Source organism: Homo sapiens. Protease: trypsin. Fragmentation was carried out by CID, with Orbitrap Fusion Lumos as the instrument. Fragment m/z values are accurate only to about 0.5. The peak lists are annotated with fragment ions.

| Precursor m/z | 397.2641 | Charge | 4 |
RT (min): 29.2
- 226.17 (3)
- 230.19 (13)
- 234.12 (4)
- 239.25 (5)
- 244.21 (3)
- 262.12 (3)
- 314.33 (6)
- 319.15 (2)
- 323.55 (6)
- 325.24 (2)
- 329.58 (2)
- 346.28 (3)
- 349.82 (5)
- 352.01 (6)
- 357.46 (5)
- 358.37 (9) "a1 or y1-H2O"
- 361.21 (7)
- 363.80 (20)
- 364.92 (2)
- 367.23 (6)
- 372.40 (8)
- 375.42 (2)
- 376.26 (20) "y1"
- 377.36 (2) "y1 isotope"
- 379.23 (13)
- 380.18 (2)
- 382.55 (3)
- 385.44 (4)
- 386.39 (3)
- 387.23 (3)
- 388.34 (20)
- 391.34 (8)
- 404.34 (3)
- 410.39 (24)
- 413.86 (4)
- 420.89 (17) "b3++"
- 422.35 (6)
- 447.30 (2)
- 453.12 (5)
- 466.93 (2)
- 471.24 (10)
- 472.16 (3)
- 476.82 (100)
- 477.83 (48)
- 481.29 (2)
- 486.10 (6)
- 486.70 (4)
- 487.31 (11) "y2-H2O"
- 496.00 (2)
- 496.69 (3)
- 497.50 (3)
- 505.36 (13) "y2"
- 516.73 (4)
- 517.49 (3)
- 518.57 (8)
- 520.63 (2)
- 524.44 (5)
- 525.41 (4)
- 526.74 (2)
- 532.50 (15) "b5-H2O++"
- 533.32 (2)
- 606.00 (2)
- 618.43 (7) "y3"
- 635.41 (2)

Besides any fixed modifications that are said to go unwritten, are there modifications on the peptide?
Yes. Mods: a TMT 6/10/11-plex tag on the N-terminus, a TMT 6/10/11-plex tag on K2 and a TMT 6/10/11-plex tag on K7.

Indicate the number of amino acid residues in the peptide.
7 residues in total.

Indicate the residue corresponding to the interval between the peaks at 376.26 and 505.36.
The spacing of 129.10 matches glutamate (E), whose residue mass is 129.04.

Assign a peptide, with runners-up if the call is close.
[TMT6plex]-RK[TMT6plex]PQLEK[TMT6plex] (95%)